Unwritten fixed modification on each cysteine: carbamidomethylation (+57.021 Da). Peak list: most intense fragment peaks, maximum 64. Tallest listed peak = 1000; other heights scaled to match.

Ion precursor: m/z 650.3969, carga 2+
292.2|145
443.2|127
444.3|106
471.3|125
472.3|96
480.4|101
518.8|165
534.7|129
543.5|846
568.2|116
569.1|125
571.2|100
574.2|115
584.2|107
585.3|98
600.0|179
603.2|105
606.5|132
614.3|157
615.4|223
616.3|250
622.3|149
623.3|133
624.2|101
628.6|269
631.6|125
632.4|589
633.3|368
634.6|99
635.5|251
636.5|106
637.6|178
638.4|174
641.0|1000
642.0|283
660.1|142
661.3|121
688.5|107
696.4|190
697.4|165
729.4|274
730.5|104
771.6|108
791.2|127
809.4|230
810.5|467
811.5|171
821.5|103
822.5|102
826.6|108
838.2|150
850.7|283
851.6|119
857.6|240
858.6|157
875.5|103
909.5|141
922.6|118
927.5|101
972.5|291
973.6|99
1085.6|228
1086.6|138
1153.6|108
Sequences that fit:
- TLLDKLNELLK (secure)
Molecular formula: C59H106N14O18
Share of listed intensity explained: 35%
Backbone bonds with an ion: 8 of 10
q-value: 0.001
Measured neutral mass: 1298.779 Da
Fragment matches: 443.2 (b4+), 543.5 (y9++), 600.0 (y10++), 616.3 (y5+), 641.0 (precursor-H2O++), 729.4 (y6+), 730.5 (y6+ isotope), 857.6 (y7+), 858.6 (y7+ isotope), 909.5 (b8-H2O+), 927.5 (b8+), 972.5 (y8+), 973.6 (y8+ isotope), 1085.6 (y9+), 1086.6 (y9+ isotope), 1153.6 (b10+)

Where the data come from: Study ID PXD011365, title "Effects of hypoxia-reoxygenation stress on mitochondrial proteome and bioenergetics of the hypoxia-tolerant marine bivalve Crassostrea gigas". Sample: Magallana gigas. Conditions of this sample: material: gill mitochondria; extract: phosphoprotein-enriched mitochondrial proteins. The proteins had been digested by trypsin. Fragment masses are of low resolution, good to about 0.5 m/z.